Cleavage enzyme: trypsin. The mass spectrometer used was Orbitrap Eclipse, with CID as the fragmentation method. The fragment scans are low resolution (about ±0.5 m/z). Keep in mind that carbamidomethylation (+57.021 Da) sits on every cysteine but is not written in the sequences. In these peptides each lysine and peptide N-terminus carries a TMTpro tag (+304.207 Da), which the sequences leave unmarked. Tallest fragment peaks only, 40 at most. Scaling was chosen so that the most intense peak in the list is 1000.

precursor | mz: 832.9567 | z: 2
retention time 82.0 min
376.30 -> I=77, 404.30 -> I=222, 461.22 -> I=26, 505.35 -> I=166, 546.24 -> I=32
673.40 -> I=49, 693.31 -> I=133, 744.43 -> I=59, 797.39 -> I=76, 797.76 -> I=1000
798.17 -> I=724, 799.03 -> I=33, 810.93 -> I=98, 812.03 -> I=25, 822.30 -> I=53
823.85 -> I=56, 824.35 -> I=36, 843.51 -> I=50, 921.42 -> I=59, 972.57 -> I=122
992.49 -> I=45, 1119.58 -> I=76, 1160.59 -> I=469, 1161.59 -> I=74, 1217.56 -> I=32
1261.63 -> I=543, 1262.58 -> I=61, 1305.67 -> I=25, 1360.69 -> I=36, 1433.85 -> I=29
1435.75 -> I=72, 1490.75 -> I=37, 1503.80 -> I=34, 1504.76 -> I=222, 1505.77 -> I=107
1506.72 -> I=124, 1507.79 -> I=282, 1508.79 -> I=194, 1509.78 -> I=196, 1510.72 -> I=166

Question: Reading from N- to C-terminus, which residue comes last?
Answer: R, arginine.

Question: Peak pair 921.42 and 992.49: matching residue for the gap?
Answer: Gap: 71.07 | Match: alanine (A) | Residue mass: 71.04

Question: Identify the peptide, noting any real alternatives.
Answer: VTPAAVEFWQGR
Confidence in the match: 0.99

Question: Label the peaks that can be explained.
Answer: 1261.63 is y11+, 1160.59 is y10+, 404.30 is b1+, 505.35 is b2+, 693.31 is y5+, 972.57 is b7+, 376.30 is a1+, 1119.58 is b8+, 1161.59 is y10+ M+1, 1262.58 is y11+ M+1, 744.43 is b5+, 921.42 is y7+, 822.30 is y6+, 843.51 is b6+, 673.40 is b4+, 992.49 is y8+, 1490.75 is b11+, 546.24 is y4+, 1433.85 is b10+, 461.22 is y7++, 1305.67 is b9+

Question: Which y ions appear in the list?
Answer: y4, y5, y6, y7, y8, y10 and y11.